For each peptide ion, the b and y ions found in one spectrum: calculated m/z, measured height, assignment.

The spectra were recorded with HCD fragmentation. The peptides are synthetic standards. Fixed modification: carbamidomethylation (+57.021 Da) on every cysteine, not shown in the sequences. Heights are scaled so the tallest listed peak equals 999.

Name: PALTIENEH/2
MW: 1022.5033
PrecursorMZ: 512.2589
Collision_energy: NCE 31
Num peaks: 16
156.077 340 y1
169.097 999 b2
282.181 290 b3
285.119 100 y2
383.229 120 b4
399.162 160 y3
428.214 20 y7^2+
496.313 30 b5
528.205 270 y4
625.356 20 b6
641.289 280 y5
739.398 20 b7
742.337 629 y6
855.421 579 y7
868.441 40 b8
926.458 380 y8

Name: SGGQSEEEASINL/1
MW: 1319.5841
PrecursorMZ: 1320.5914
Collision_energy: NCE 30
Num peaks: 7
330.141 917 b4
417.173 353 b5
546.215 670 b6
675.258 740 b7
804.301 787 b8
875.338 999 b9
962.370 458 b10

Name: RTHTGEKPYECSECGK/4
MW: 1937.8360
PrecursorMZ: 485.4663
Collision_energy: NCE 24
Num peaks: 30
147.113 100 y1
198.111 400 b3^2+
204.134 100 y2
248.635 500 b4^2+
277.146 100 b5^2+
364.165 350 y3
370.639 250 y6^2+
395.215 999 b3
400.532 450 b10^3+
405.714 150 b7^2+
453.875 500 b11^3+
482.886 150 b12^3+
493.208 250 y4
515.550 549 y13^3+
525.900 100 b13^3+
535.773 150 b9^2+
561.236 250 y14^3+
565.218 100 y9^2+
580.240 749 y5
600.294 200 b10^2+
629.266 100 y10^2+
680.309 150 b11^2+
682.327 100 b6
693.787 150 y11^2+
722.298 999 y12^2+
740.270 649 y6
772.821 599 y13^2+
788.346 250 b13^2+
869.313 200 y7
1129.429 150 y9

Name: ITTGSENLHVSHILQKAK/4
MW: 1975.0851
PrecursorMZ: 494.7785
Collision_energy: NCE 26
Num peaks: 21
215.139 230 b2
350.739 10 y6^2+
387.568 10 y10^3+
474.303 40 y4
512.319 30 y9^2+
535.302 100 y14^3+
554.309 260 y15^3+
580.849 90 y10^2+
587.388 100 y5
587.992 999 y16^3+
610.667 50 b17^3+
621.674 260 y17^3+
637.391 30 y11^2+
694.412 90 y12^2+
700.472 40 y6
758.933 90 y13^2+
802.449 190 y14^2+
830.960 569 y15^2+
881.484 50 y16^2+
924.562 20 y8
1023.631 10 y9

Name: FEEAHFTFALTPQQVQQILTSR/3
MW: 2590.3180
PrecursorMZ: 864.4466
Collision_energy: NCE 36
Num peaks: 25
175.119 240 y1
262.151 240 y2
277.118 160 b2
363.199 480 y3
406.161 80 b3
476.283 549 y4
477.198 50 b4
540.743 40 b9^2+
589.367 360 y5
614.257 460 b5
649.365 210 y11^2+
717.425 460 y6
761.325 450 b6
845.484 999 y7
862.373 320 b7
944.552 739 y8
1009.441 290 b8
1072.611 729 y9
1080.479 649 b9
1165.594 50 b20^2+
1193.563 230 b10
1200.670 210 y10
1294.610 120 b11
1297.722 799 y11
1398.770 40 y12

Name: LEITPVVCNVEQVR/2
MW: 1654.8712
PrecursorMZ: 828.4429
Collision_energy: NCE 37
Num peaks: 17
175.119 140 y1
243.134 999 b2
274.187 40 y2
356.218 90 b3
402.246 130 y3
452.719 10 y7^2+
457.266 60 b4
531.289 100 y4
600.314 60 y10^2+
630.357 60 y5
744.400 120 y6
904.431 340 y7
1003.499 340 y8
1102.567 100 y9
1199.620 769 y10
1300.668 110 y11
1413.752 40 y12

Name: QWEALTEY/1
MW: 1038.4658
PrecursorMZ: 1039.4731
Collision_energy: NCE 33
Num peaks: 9
182.081 48 y1
311.124 71 y2
315.145 642 b2
412.171 143 y3
444.188 999 b3
515.225 619 b4
525.255 48 y4
628.309 214 b5
729.357 95 b6

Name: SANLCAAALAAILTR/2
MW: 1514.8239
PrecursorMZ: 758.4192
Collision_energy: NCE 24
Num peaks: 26
175.119 80 y1
273.119 410 b3
276.167 110 y2
386.203 300 b4
389.251 250 y3
502.335 170 y4
546.234 150 b5
565.821 40 y11^2+
573.372 310 y5
617.271 110 b6
622.363 50 y12^2+
644.409 529 y6
679.385 40 y13^2+
688.308 90 b7
757.493 380 y7
759.345 120 b8
828.530 519 y8
872.429 130 b9
899.567 659 y9
943.467 70 b10
970.604 729 y10
1014.504 80 b11
1127.588 50 b12
1130.635 999 y11
1243.719 140 y12
1357.762 50 y13

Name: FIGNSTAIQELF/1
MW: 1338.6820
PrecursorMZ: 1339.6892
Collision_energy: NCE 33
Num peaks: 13
166.086 160 y1
261.160 500 b2
279.170 200 y2
318.181 200 b3
432.224 639 b4
519.256 480 b5
536.271 300 y4
620.304 260 b6
691.341 999 b7
804.425 480 b8
821.440 80 y7
932.484 220 b9
1061.526 380 b10

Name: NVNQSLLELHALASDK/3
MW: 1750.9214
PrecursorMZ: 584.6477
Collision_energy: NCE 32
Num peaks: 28
147.113 250 y1
214.119 999 b2
262.140 190 y2
328.162 150 b3
349.172 390 y3
371.198 220 y7^2+
420.209 460 y4
427.740 210 y8^2+
456.220 60 b4
492.261 210 y9^2+
533.293 340 y5
543.252 20 b5
548.803 569 y10^2+
604.330 669 y6
605.346 440 y11^2+
610.325 10 b11^2+
648.862 769 y12^2+
656.336 20 b6
712.891 230 y13^2+
741.389 749 y7
769.912 919 y14^2+
819.446 40 y15^2+
854.473 549 y8
983.516 699 y9
1096.600 669 y10
1209.684 270 y11
1219.643 20 b11
1296.716 410 y12